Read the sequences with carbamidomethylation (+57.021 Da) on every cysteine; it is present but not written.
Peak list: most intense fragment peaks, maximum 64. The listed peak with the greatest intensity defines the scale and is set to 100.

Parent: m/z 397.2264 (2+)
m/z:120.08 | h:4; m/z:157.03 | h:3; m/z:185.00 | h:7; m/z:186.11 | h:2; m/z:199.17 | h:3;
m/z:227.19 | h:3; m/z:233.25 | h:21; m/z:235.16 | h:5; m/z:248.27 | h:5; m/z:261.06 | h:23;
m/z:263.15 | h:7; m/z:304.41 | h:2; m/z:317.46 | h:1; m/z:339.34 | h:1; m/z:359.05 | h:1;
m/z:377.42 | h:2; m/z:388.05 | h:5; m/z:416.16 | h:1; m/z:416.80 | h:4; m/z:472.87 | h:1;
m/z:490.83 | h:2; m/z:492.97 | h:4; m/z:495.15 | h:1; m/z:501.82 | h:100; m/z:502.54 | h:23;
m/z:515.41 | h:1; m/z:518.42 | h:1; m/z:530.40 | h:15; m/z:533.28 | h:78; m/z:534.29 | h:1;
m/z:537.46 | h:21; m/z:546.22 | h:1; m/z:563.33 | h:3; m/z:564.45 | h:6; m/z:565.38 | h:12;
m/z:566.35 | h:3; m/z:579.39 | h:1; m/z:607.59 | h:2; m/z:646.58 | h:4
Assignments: y2 +TK (248.27), y5 +GVE (533.28), b2 +FL (261.06), a2 (233.25), y5 isotope (534.29)
ID: FLGVETK
Reliability: good, 90%
Elemental formula: C37H60N8O11
Error: +0.1 ppm
Intensity explained: 34%
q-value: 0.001
Source protein: ADP,ATP carrier protein (OJ1003_F05.23, A0A0P0VGB3)
Protein positions: 90-96

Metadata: The specimen is from Oryza sativa. Experimental condition: material: undifferentiated cultured cells; extract: tryptic digest. Enzyme: trypsin. Measurements were performed with LTQ Orbitrap as the instrument. Expect fragment mass errors of up to 0.5 m/z.